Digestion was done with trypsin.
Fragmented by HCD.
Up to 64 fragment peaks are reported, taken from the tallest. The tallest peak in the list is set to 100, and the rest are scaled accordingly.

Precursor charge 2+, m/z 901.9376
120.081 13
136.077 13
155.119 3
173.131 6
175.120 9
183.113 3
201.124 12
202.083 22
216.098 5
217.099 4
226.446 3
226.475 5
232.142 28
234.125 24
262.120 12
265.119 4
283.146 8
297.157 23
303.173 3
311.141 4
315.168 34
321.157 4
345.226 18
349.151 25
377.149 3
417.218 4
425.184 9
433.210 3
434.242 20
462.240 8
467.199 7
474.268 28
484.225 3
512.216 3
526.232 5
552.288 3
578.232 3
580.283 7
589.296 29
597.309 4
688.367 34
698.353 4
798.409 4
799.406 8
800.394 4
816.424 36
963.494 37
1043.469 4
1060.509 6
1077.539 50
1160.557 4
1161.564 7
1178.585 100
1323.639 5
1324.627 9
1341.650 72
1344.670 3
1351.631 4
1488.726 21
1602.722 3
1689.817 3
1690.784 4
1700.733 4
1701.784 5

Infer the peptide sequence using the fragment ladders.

At charge 2+, a precursor m/z of 901.9376 gives a neutral mass of 1801.861 Da.

From the C-terminus, the y series, with water plus one proton (19.018) as its origin:
y1 175.120: +156.102 = R
y2 232.142: +57.022 = G
y3 345.226: +113.084 = L/I
y4 474.268: +129.042 = E
y5 589.296: +115.028 = D
y6 688.367: +99.071 = V
y7 816.424: +128.057 = Q
y8 963.494: +147.070 = F
y9 1077.539: +114.045 = N
y10 1178.585: +101.046 = T
y11 1341.650: +163.065 = Y
y12 1488.726: +147.076 = F
Last y ion to whole peptide (MH+): 314.14 = a gap that could be Q + W

Stepping through the b ions from the N-terminus, beginning from a proton (1.007):
b2 201.124: +200.117 = a gap that could be L/I + S, or T + V
b3 315.168: +114.044 = N
b4 462.240: +147.072 = F

Sequence with mass gaps: <200.117>NFYTNFQVDELGR. Read L as L or I.

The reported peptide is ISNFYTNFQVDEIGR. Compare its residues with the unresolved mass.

The gap of 200.117 is IS, calculated 200.116.
Total: 1801.864 Da calculated, 1801.861 Da from the precursor.

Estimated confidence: high, 99%
Annotated peaks:
ion	m/z
Imm-F	120.081
Imm-Y	136.077
a(2)	173.131
y(1)	175.120
b(2)-H2O	183.113
b(2)	201.124
int SN	202.083
int TN	216.098
y(2)	232.142
int NF-CO	234.125
int NF	262.120
int YT	265.119
int FY-CO	283.146
b(3)-H2O	297.157
int FY	311.141
b(3)	315.168
y(3)	345.226
int SNF	349.151
int NFY	425.184
a(4)	434.242
b(4)	462.240
y(4)	474.268
int SNFY	512.216
int NFYT	526.232
y(5)	589.296
y(6)	688.367
y(7)-H2O	798.409
y(7)-NH3	799.406
y(7)	816.424
y(8)	963.494
y(9)-NH3	1060.509
y(9)	1077.539
y(10)-NH3	1161.564
y(10)	1178.585
y(11)-H2O	1323.639
y(11)-NH3	1324.627
y(11)	1341.650
y(12)	1488.726